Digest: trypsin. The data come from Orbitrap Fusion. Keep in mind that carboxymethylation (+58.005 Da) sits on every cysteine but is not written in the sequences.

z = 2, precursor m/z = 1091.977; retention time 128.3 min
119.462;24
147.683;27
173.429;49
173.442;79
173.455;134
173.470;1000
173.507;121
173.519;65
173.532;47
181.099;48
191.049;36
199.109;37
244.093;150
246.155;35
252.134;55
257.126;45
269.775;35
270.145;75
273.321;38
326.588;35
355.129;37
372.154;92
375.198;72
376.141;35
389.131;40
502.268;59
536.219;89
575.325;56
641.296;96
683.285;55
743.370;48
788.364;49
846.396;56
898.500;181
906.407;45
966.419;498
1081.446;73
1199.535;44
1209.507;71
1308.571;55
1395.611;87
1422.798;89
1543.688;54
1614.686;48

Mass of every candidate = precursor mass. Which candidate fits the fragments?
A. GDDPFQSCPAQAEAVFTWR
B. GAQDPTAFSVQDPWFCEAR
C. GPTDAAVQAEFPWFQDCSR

Answer B: GAQDPTAFSVQDPWFCEAR. b and y ions matched to peaks: 0 for A, 14 for B and 0 for C.

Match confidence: 0.99
Fragment annotation: 246.16: y2, 252.13: int. PTA-18, 257.13: b3, 270.15: int. PTA, 355.13: b4-17, 372.15: b4, 375.20: y3, 536.22: y4, 641.30: b7, 683.29: y5, 788.36: b8, 906.41: y15^2, 966.42: y7, 1081.45: y8, 1199.54: b12-18, 1209.51: y9, 1308.57: y10, 1395.61: y11